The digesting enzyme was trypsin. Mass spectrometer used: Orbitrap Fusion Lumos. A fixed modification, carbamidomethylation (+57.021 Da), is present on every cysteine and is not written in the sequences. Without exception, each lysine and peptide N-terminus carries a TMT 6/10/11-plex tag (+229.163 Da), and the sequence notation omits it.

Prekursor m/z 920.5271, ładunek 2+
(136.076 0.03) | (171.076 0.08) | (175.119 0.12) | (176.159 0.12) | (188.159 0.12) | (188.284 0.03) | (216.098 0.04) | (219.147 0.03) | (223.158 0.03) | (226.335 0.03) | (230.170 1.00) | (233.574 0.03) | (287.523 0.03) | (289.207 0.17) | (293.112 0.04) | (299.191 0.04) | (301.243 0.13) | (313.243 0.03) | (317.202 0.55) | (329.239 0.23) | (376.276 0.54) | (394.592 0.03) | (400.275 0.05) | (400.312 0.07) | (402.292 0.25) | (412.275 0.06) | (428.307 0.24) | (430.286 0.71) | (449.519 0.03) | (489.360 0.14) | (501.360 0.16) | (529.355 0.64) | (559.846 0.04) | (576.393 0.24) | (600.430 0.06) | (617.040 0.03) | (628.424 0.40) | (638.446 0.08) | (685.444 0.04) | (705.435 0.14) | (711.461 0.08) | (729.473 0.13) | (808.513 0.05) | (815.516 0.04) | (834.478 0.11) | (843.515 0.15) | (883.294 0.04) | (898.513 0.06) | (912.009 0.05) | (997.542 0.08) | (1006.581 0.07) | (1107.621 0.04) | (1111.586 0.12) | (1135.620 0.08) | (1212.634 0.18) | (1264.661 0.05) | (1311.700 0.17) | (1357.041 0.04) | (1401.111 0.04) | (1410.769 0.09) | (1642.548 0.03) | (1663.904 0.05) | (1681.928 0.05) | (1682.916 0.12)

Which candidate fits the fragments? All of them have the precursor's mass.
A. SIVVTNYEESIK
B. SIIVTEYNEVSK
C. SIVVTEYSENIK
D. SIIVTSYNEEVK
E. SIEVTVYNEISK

SIVVTNYEESIK, option A. b and y ions matched to peaks: 19 for A, 4 for B, 11 for C, 5 for D and 8 for E.

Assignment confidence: very strong
Assigned peaks:
  136.08 immonium Y
  216.10 TN internal
  230.17 whole tag
  289.21 a1
  293.11 YE internal
  317.20 b1
  376.28 y1
  402.29 a2
  412.28 b2-H2O
  430.29 b2
  489.36 y2
  501.36 a3
  529.36 b3
  576.39 y3
  600.43 a4
  628.42 b4
  705.44 y4
  711.46 b5-H2O
  729.47 b5
  815.52 a6
  834.48 y5
  843.52 b6
  912.01 p-NH3(2+)
  997.54 y6
  1006.58 b7
  1107.62 a8
  1111.59 y7
  1135.62 b8
  1212.63 y8
  1264.66 b9
  1311.70 y9
  1410.77 y10